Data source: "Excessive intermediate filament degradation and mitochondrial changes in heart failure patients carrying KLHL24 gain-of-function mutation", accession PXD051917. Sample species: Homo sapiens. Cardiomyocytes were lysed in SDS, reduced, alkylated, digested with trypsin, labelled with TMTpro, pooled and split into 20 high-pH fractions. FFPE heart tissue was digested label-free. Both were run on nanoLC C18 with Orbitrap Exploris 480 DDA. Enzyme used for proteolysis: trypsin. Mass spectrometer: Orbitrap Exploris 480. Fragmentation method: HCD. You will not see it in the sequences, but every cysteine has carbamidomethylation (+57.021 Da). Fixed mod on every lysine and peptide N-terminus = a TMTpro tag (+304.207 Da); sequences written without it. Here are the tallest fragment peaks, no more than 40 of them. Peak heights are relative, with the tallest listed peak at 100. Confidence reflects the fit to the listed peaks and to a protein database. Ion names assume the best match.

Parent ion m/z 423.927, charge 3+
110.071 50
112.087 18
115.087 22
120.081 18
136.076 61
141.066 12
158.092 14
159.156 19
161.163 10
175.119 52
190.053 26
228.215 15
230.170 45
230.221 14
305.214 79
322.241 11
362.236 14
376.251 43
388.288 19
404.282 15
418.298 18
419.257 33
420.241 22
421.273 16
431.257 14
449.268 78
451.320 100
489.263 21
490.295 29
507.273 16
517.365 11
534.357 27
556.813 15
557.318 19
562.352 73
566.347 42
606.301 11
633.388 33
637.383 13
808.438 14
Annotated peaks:
451.320 → y1
566.347 → y2
637.383 → y3
362.236 → b1
449.268 → b2
562.352 → b3
633.388 → b4
431.257 → b2-H2O
421.273 → a2
534.357 → a3
305.214 → tag ion
Peptide: GSLAADK
ID confidence: 0.99
PTMs: only the fixed ones | Molecular formula: C43[13C]14H98N10[15N]4O17 | Calculated monoisotopic mass: 1268.7585 Da | Cleavages seen: 6 of 6 | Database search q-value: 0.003 | Species: Homo sapiens